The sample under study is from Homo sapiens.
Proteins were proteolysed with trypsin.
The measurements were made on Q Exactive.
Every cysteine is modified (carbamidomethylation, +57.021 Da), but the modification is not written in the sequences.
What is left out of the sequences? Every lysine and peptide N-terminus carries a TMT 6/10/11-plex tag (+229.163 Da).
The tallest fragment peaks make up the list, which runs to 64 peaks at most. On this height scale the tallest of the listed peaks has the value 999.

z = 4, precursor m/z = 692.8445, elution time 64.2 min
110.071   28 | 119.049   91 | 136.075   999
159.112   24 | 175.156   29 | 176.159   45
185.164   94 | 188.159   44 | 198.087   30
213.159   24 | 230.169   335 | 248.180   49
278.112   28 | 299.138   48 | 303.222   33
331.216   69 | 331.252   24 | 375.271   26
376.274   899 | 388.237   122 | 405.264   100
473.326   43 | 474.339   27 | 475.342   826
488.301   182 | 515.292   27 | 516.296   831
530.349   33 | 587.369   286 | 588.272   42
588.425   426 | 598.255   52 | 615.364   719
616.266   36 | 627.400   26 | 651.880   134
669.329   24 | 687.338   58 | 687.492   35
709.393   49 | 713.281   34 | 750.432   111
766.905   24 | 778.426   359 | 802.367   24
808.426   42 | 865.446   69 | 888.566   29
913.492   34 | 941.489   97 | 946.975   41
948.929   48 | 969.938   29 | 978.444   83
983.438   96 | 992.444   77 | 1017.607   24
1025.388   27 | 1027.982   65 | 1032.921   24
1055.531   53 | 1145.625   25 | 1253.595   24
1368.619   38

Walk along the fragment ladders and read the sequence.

The neutral mass of the precursor (m/z 692.8445, 4+) is 2767.349 Da.

y series (read from the C-terminus; start 19.018, water plus a proton):
y1 376.274: +357.256 = K(+229.16)
y2 475.342: +99.068 = V
y3 588.425: +113.083 = L/I
y4 687.492: +99.067 = V
y? 888.566: +201.074 = a gap, perhaps N + S
y? 1017.607: +129.041 = E
From: last y ion; to: whole peptide (MH+); difference: 1750.75 = unidentified residues

The b series is read from the N-terminus and starts from a proton (1.007):
b1 331.216: +330.209 = T with the terminal +229.16
b2 388.237: +57.021 = G
b3 516.296: +128.059 = Q
b4 615.364: +99.068 = V
b5 778.426: +163.062 = Y
b6 941.489: +163.063 = Y
b7 1055.531: +114.042 = N

Across the two ladders, b 1055.531 to the complement of y 1017.607: 696.23 = unidentified residues

That gives TGQVYYN[gap 696.23]E[gap 201.074]VLVK; these steps do not settle the rest. L stands for leucine or isoleucine, which have the same mass.

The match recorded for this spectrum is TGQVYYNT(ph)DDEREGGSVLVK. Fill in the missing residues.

The gap of 696.23 is T(ph)DDER, calculated 696.212.
The gap of 201.074 is GGS, calculated 201.075.
Total: 2767.347 Da calculated, 2767.349 Da from the precursor.

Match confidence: 0.99
Peak identities: 136.075: Imm-Y | 185.164: internal VL-CO | 213.159: internal VL | 230.169: intact tag | 278.112: internal YN | 303.222: a1 | 331.216: b1 | 376.274: y1 | 388.237: b2 | 475.342: y2 | 488.301: a3 | 516.296: b3 | 587.369: a4 | 588.425: y3 | 615.364: b4 | 651.880: y10 2+ | 687.492: y4 | 709.393: y11 2+ | 750.432: a5 | 766.905: y12 2+ | 778.426: b5 | 808.426: y13-H3PO4 2+ | 865.446: y14-H3PO4 2+ | 888.566: y7 | 913.492: a6 | 941.489: b6 | 946.975: y15-H3PO4 2+ | 948.929: b15-H3PO4 2+ | 992.444: b16-H3PO4 2+ | 1017.607: y8 | 1032.921: b16-NH3 2+ | 1055.531: b7 | 1253.595: b9-H3PO4 | 1368.619: b10-H3PO4